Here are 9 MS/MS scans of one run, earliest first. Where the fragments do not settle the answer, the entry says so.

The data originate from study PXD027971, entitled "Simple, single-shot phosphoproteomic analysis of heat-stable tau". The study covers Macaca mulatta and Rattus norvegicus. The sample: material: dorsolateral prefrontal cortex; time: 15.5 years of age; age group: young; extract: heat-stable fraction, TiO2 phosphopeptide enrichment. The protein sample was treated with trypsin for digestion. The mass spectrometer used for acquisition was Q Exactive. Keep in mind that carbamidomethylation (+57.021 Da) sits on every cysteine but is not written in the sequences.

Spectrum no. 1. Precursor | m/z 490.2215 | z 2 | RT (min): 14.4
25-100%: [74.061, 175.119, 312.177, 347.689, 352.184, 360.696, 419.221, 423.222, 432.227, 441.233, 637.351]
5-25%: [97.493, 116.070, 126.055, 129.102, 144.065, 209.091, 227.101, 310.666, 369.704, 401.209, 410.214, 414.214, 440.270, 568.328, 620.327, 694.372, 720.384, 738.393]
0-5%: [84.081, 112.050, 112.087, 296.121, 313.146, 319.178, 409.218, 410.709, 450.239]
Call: (+42.01)-TTS(+79.97)QKHR
Conf.: 0.98
Modified residues: acetylation on the N-terminus and phosphorylation on S3; Calculated monoisotopic mass: 978.4284 Da; Precursor error: +0.0 ppm; Stretches of unproven order: T2-S3
Identified fragments: y2 = 312.177 | y1 = 175.119 | imm. T = 74.061 | precursor-H3PO4^2 = 441.233 | y5-H3PO4 = 637.351 | b1 = 144.065 | a1 = 116.070 | y3 = 440.270 | y4 = 568.328 | b2-H2O = 227.101 | y6-H3PO4 = 738.393 | y6-H3PO4^2 = 369.704 | y5-H3PO4^2 = 319.178 | imm. R-NH3 = 112.087 | imm. K-NH3 = 84.081

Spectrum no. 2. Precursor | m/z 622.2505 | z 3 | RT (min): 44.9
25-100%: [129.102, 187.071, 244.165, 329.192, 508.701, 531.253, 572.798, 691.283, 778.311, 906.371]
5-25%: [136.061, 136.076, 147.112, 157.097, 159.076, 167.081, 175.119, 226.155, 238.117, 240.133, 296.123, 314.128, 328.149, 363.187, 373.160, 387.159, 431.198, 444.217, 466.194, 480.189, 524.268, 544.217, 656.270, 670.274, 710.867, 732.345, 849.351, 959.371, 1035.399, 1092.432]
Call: HRS(+79.97)PSGAGEGASCSDGPR
Conf.: 0.85
Other contenders: HRSPS(+79.97)GAGEGASCSDGPR [0.10]
Modified residues: phosphorylation on S3; Calculated monoisotopic mass: 1863.7319 Da; Precursor error: -1.2 ppm; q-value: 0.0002; Source protein: G protein-regulated inducer of neurite outgrowth 1 (GPRIN1, H9FPJ5); Location: 71-88; Stretches of unproven order: H1-A7, G16-P17
Identified fragments, assuming the first: y7 = 778.311 | y3 = 329.192 | y9 = 906.371 | y6 = 691.283 | y5 = 531.253 | internal-GE = 187.071 | b10^2 = 508.701 | y11 = 1092.432 | internal-AS = 159.076 | b3-H3PO4 = 363.187 | y1 = 175.119 | b9 = 959.371 | b8-H3PO4 = 732.345 | y8 = 849.351 | y10 = 1035.399 | b11^2 = 544.217 | b5-H2O^2 = 314.128 | b9^2 = 480.189 | y4 = 444.217 | b9-H3PO4^2 = 431.198 | b7^2 = 387.159

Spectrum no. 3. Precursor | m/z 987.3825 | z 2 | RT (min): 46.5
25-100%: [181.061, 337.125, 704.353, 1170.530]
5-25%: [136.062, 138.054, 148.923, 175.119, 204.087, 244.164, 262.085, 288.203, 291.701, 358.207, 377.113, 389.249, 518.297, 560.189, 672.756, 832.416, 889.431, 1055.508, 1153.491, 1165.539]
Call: NM(+15.99)DGGSQDS(+79.97)PGQGEETLR
Conf.: 0.99
Modified residues: oxidation on M2 and phosphorylation on S9; Calculated monoisotopic mass: 1972.7470 Da; Precursor error: +1.8 ppm; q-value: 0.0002; Stretches of unproven order: N1-M2, G4-D8, S9-P10, G13-E14
Identified fragments: y6 = 704.353 | y11-H3PO4 = 1170.530 | y1 = 175.119 | b2 = 262.085 | y3 = 389.249 | y10-H3PO4 = 1055.508 | y8 = 889.431 | y7 = 832.416 | y10 = 1153.491 | b3 = 377.113 | y4 = 518.297 | y2 = 288.203

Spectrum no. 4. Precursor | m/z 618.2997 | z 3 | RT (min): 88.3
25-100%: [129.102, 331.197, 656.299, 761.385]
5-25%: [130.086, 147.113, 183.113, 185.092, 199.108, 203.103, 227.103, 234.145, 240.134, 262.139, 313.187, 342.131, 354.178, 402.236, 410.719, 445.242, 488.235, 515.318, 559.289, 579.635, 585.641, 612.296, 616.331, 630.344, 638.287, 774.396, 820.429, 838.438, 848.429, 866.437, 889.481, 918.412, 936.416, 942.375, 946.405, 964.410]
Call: ETERAS(+79.97)PIKMDLAPSK
Conf.: 0.90
Other contenders: ET(+79.97)ERASPIKMDLAPSK [0.10]
Modified residues: phosphorylation on S6; Calculated monoisotopic mass: 1851.8802 Da; Precursor error: -1.6 ppm; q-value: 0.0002; Stretches of unproven order: E1-I8
Identified fragments, assuming the first: y1-H2O = 129.102 | y3 = 331.197 | y7 = 761.385 | b6-H3PO4 = 656.299 | y1 = 147.113 | b8-H3PO4 = 866.437 | precursor-H3PO4^3 = 585.641 | y8 = 889.481 | y2 = 234.145 | y1-NH3 = 130.086 | y6 = 630.344 | y5 = 515.318 | b8 = 964.410 | y4 = 402.236 | y8^2 = 445.242 | precursor-H2O^3 = 612.296 | b8-H2O = 946.405 | b3-H2O = 342.131 | y3-H2O = 313.187 | a8 = 936.416 | internal-PS = 185.092 | a2 = 203.103

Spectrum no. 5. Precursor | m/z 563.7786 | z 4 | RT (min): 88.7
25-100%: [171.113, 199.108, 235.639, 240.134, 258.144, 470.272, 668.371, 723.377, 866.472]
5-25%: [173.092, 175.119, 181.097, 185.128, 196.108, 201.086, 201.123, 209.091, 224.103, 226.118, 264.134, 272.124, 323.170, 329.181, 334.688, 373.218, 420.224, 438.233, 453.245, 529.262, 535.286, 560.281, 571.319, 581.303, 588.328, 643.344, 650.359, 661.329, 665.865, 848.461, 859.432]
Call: GSLAEAVGSPPPAAT(+79.97)PTPTPPTR
Conf.: 0.50
Other contenders: GSLAEAVGS(+79.97)PPPAATPTPTPPTR [0.35]
Identified fragments, assuming the first: y6 = 668.371 | y4 = 470.272 | b3-H2O = 240.134 | internal-AV = 171.113 | internal-PT = 199.108 | y4^2 = 235.639 | y8 = 866.472 | b3 = 258.144 | y6-H2O = 650.359 | y3 = 373.218 | y8-H2O = 848.461 | y1 = 175.119 | y6^2 = 334.688 | y5 = 571.319 | y13-H3PO4^2 = 643.344 | internal-AE = 201.086 | internal-AEA = 272.124 | y4-NH3 = 453.245 | internal-SL = 201.123 | internal-LA = 185.128 | internal-AE-CO = 173.092 | b4 = 329.181 | b6 = 529.262 | internal-PT-H2O = 181.097

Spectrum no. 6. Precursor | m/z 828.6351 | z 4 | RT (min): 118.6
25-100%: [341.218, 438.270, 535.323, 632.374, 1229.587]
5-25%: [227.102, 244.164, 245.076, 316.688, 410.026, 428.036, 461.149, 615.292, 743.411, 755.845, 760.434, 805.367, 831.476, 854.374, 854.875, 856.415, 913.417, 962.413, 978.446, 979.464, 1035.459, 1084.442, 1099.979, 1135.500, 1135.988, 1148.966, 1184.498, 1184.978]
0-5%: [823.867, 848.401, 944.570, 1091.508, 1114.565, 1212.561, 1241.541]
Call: RVDEFPVRDDPS(+79.97)DVTDEDEALAQPPPPPK
Conf.: 0.98
Modified residues: phosphorylation on S12; Calculated monoisotopic mass: 3310.5031 Da; Precursor error: +2.5 ppm; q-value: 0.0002; Stretches of unproven order: R1-D9, P11-V14, T15-D16, E17-D18, P28-K29
Identified fragments: y6 = 632.374 | y4 = 438.270 | b10 = 1229.587 | y5 = 535.323 | y3 = 341.218 | y8 = 831.476 | b20-H3PO4^2 = 1135.500 | internal-DE = 245.076 | b10^2 = 615.292 | y7-NH3 = 743.411 | b19-H3PO4^2 = 1099.979 | y2 = 244.164 | b20^2 = 1184.498 | b18^2 = 1084.442 | b18-H3PO4^2 = 1035.459 | b16^2 = 962.413 | b14^2 13C = 854.875 | b19^2 = 1148.966 | b16-H3PO4^2 = 913.417 | b14^2 = 854.374 | b13-H3PO4^2 = 755.845 | internal-TDED = 461.149 | y6^2 = 316.688 | y7 = 760.434 | b10-NH3 = 1212.561 | b9 = 1114.565 | y9 = 944.570

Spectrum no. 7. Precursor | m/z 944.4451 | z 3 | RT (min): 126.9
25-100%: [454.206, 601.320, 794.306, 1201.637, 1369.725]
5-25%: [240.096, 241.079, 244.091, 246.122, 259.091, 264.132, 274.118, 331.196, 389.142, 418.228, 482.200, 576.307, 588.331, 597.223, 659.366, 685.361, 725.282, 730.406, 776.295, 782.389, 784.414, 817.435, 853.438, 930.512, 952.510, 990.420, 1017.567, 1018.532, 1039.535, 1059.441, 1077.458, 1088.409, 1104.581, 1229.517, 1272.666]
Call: (-17.03)-QPSWDQS(+79.97)PVSSTVPAPSSLSAAAVSPSK
Conf.: 0.95
Modified residues: cyclisation to pyroglutamate on the N-terminus and phosphorylation on S7; Calculated monoisotopic mass: 2830.3062 Da; Precursor error: +2.6 ppm; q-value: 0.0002; Source protein: Reticulon (RTN4, I2CTJ8); Location: 105-132; Stretches of unproven order: Q1-W4, S7-V9, S10-V13, A23-V24, P26-K28
Identified fragments: y15 = 1369.725 | y13 = 1201.637 | y13^2 = 601.320 | b7-H3PO4 = 794.306 | a4 = 454.206 | y9 = 817.435 | y4 = 418.228 | y3 = 331.196 | b4 = 482.200 | b5 = 597.223 | b9-H3PO4 = 990.420 | y7 = 659.366 | y15^2 = 685.361 | internal-SW-CO = 246.122 | y8 = 730.406 | y6 = 588.331 | y12 = 1104.581 | internal-SW = 274.118 | internal-SWD = 389.142 | b10-H3PO4 = 1077.458 | y14 = 1272.666 | y10 = 930.512 | internal-DQ = 244.091 | b9 = 1088.409 | b6 = 725.282

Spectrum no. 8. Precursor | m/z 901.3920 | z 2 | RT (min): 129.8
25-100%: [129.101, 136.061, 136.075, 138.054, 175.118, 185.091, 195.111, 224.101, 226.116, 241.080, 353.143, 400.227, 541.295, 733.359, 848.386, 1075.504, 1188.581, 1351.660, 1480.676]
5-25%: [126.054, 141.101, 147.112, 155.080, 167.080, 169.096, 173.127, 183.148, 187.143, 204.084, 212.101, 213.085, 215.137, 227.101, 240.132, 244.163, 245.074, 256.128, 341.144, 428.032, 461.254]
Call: S(+79.97)PGEYINIDFGEPGAR
Conf.: 0.99
Modified residues: phosphorylation on S1; Calculated monoisotopic mass: 1800.7720 Da; Precursor error: -1.4 ppm; Source protein: Insulin receptor substrate 2 (IRS2, F7DE94); Location: 912-927; Stretches of unproven order: S1-G3, N7-I8, F10-E12, P13-A15
Identified fragments: y10 = 1075.504 | y4 = 400.227 | imm. Y = 136.075 | b3-H3PO4 = 224.101 | y8 = 848.386 | y12 = 1351.660 | y11 = 1188.581 | y7 = 733.359 | internal-PGA = 226.116 | b4-H3PO4 = 353.143 | y1 = 175.118 | y13 = 1480.676 | b2-H3PO4 = 167.080 | internal-GEPG = 341.144

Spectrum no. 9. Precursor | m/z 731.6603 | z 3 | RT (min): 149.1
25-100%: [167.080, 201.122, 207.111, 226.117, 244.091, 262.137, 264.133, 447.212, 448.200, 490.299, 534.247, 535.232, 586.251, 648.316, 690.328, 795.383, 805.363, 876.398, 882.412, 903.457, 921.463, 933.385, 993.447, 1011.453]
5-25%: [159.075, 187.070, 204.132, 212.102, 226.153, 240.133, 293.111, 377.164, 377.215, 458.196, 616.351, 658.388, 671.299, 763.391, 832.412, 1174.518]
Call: S(+79.97)PPLIGSESAYESFLSADDK
Conf.: 0.99
Modified residues: phosphorylation on S1; Calculated monoisotopic mass: 2191.9562 Da; Precursor error: +1.3 ppm; Stretches of unproven order: S1-A10, D19-K20
Identified fragments: y8 = 882.412 | y5 = 535.232 | y6 = 648.316 | b10-H3PO4 = 921.463 | b3-H3PO4 = 264.133 | y9 = 1011.453 | y7 = 795.383 | b5-H3PO4 = 490.299 | y2 = 262.137 | y4 = 448.200 | internal-LS = 201.122 | b2-H3PO4 = 167.080 | y9-H2O = 993.447 | internal-YE = 293.111 | internal-AD = 187.070 | b8-H3PO4 = 763.391 | y3 = 377.164 | internal-SA = 159.075 | b4-H3PO4 = 377.215 | y10 = 1174.518